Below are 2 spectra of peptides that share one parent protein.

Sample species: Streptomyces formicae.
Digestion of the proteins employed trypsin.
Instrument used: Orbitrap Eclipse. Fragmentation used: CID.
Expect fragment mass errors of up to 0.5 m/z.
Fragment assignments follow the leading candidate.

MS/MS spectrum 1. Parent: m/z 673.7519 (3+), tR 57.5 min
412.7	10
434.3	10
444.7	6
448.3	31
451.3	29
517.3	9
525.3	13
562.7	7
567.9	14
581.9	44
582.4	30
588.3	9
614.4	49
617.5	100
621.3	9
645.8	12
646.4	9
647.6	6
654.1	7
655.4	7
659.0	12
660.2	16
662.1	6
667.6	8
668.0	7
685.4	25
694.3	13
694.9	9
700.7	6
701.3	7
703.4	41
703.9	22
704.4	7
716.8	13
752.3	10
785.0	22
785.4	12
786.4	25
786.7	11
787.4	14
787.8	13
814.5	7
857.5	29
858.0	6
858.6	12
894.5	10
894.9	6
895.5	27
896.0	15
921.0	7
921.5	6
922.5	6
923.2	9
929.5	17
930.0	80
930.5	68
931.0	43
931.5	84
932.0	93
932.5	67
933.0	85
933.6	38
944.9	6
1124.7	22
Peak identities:
y1 +K(tmtpro) 451.3
y2 +Y 614.4
y3 +A 685.4
y4 +T 786.4
y5 +A 857.5
y8 +PGL 1124.7
y8++ 562.7
y10++ +K(tmtpro)A 814.5
b2++ +(tmtpro)-SK(tmtpro) 412.7
b3 +A 895.5
b3++ 448.3
b5++ +PG 525.3
b6++ +L 581.9
b7++ +A 617.5
b9++ +TA 703.4
b10++ +Y 785.0
y1-NH3 434.3
b8-H2O++ 659.0
Matches:
#1 (tmtpro)-SK(tmtpro)APGLATAYK(tmtpro) - 99%

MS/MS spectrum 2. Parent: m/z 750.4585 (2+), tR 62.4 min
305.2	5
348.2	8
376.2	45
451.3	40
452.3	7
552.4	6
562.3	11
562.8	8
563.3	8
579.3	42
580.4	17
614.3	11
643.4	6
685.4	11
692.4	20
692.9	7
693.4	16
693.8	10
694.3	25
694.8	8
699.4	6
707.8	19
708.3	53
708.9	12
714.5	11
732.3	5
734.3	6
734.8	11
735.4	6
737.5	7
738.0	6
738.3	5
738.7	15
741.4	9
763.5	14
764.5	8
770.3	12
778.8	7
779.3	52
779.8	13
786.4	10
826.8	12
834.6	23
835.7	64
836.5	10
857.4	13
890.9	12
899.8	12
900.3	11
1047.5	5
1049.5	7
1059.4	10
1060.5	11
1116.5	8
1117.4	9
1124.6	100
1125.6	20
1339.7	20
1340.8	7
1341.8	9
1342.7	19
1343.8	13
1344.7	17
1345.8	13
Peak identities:
y1 +K(tmtpro) 451.3
y2 +Y 614.3
y3 +A 685.4
y4 +T 786.4
y5 +A 857.4
y8 +PGL 1124.6
y8++ 562.8
b1 +(tmtpro)-A 376.2
b4 +PGL 643.4
b5 +A 714.5
b8 +TAY 1049.5
a1 348.2
p-H2O++ 741.4
y1 M+1 452.3
y8 M+1 1125.6
Matches:
#1 (tmtpro)-APGLATAYK(tmtpro) - 99%

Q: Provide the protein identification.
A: VWFA domain-containing protein (KY5_4166c, A0A291QCI0).

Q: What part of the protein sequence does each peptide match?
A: SKAPGLATAYK (399-409), APGLATAYK (401-409).

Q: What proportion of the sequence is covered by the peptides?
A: A total of 11 of 609 residues (2%).